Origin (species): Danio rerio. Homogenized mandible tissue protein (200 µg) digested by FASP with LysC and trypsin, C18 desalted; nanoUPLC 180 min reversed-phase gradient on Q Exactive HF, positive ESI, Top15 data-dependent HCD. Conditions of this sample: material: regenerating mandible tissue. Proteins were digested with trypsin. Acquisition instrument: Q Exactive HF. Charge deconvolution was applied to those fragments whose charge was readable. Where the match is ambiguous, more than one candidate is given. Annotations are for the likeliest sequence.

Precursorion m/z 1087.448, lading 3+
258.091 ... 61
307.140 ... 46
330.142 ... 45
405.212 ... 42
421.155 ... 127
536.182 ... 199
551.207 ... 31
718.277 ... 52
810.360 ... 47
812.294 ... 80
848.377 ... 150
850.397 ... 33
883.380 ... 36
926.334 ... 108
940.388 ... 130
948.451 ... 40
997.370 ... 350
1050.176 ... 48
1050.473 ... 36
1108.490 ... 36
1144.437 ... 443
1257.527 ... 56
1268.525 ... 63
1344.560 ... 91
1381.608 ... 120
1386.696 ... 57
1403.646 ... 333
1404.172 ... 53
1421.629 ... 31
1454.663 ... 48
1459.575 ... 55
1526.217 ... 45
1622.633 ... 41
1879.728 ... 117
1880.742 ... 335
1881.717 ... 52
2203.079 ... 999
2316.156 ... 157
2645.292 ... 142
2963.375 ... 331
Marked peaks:
y2 307.140
y4 551.207
y6 812.294
y7 926.334
y8 997.370
y9 1144.437
y10 1257.527
y11 1344.560
y12 1459.575
y13 1622.633
y15 1879.728
b3 405.212
b7 848.377
b9 1108.490
b10 1268.525
b11 1381.608
int. PYC[+57.0215] 421.155
int. PC[+57.0215]YD 536.182
Top hit: YIQAEENPYC[+57.0215]IPC[+57.0215]YDSLFANTC[+57.0215]DEC[+57.0215]K
Confidence: high
Molecular formula: C139H202N34O49S4 | Calculated mass: 3259.3243 Da | Explained intensity: 41% | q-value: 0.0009 | Protein: Four and a half LIM domains protein 3 (fhl3a, E7EZP9) | Taxon: Danio rerio | Measured neutral mass: 3259.322 Da | Residues whose order the peaks leave open: Y1-Q3, A4-N7, P8-Y9, P12-C13, T21-C22, D23-E24, C25-K26